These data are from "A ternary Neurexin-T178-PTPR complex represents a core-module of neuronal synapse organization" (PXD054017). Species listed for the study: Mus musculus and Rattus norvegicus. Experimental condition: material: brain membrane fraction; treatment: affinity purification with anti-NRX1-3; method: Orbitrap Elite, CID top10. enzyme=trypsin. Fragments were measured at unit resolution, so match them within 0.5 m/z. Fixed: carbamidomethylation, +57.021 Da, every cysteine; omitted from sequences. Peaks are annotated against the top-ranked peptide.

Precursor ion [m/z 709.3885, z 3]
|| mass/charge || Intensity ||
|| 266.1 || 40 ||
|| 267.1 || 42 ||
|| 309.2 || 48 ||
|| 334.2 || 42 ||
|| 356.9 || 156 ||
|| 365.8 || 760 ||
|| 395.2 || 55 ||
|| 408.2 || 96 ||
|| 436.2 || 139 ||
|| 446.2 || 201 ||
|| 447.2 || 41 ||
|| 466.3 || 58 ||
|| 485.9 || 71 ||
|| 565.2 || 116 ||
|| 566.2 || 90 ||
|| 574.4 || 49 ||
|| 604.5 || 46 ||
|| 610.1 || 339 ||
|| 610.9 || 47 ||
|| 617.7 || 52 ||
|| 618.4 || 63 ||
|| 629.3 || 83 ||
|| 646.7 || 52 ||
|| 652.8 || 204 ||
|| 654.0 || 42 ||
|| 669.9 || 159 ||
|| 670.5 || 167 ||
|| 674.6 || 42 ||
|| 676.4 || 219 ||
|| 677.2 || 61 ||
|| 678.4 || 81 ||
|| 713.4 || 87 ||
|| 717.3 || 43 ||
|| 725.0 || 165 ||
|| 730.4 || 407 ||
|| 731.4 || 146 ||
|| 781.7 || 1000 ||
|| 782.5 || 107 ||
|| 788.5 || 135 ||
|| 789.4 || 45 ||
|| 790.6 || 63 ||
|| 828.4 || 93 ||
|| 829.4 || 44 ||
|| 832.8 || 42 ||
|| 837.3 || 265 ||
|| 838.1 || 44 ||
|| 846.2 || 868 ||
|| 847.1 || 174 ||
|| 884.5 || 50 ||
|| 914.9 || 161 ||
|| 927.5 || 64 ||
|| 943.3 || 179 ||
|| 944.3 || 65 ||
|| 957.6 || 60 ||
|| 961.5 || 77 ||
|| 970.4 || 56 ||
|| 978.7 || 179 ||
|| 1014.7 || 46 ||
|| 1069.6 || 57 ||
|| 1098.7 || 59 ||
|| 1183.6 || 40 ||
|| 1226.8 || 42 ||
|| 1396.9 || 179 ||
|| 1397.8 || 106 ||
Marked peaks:
| m/z | ion |
|---|---|
| 365.8 | y6++ |
| 408.2 | a5+ |
| 436.2 | b5+ |
| 446.2 | y4+ |
| 447.2 | y4+ 13C |
| 565.2 | y10++ |
| 610.1 | y16+++ |
| 629.3 | y17+++ |
| 652.8 | y18+++ |
| 669.9 | y12++ |
| 676.4 | y19+++ |
| 713.4 | y6-NH3+ |
| 725.0 | y13-H2O++ |
| 730.4 | y6+ |
| 731.4 | y6+ 13C |
| 781.7 | y14-H2O++ |
| 788.5 | b8+ |
| 789.4 | b8+ 13C |
| 790.6 | y14++ |
| 828.4 | y7-NH3+ |
| 829.4 | y7-NH3+ 13C |
| 846.2 | y15++ |
| 914.9 | y16++ |
| 927.5 | y8-NH3+ |
| 943.3 | y17++ |
| 978.7 | y18++ |
| 1069.6 | b11+ |
| 1396.9 | b14+ |
| 1397.8 | b14+ 13C |
Ranked matches: {"VAAGHE[Dehydrated]LQPLAIVDQRPSSR": "20%", "VAAGHELQPLAIVD[Dehydrated]QRPSSR": "5%"}
Neutral mass: 2125.144 Da